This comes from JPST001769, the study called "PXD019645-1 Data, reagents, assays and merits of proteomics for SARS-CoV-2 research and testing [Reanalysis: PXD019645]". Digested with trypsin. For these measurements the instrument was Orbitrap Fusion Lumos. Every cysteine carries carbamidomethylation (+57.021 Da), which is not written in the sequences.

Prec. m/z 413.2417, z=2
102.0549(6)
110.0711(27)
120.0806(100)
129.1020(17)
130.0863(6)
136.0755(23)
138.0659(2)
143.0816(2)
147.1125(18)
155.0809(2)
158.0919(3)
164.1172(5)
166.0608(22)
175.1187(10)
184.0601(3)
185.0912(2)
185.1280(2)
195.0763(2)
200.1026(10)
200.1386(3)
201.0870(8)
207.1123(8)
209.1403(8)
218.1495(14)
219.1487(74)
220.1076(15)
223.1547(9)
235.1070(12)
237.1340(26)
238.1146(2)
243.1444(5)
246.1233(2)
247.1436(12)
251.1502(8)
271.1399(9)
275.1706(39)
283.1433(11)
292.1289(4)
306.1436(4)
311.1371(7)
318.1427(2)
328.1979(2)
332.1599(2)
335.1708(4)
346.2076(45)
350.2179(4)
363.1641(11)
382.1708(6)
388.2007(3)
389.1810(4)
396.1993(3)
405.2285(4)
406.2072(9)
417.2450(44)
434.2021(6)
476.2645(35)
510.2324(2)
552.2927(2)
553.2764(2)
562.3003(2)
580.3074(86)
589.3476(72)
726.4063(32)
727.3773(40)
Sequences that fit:
- VHLAMVR, 0.99
Modifications: none
Elemental formula: C36H64N12O8S
Precursor mass error: -0.3 ppm
Matched intensity: 23%
Measured neutral mass: 824.469 Da
Stretches of unproven order: none
Peak labels: Imm-H (110.0711), y1-NH3 (158.0919), y1 (175.1187), a2 (209.1403), b2 (237.1340), b3 (350.2179), y3-NH3 (388.2007), y3 (405.2285), y4 (476.2645), b5 (552.2927), y5 (589.3476), y6 (726.4063)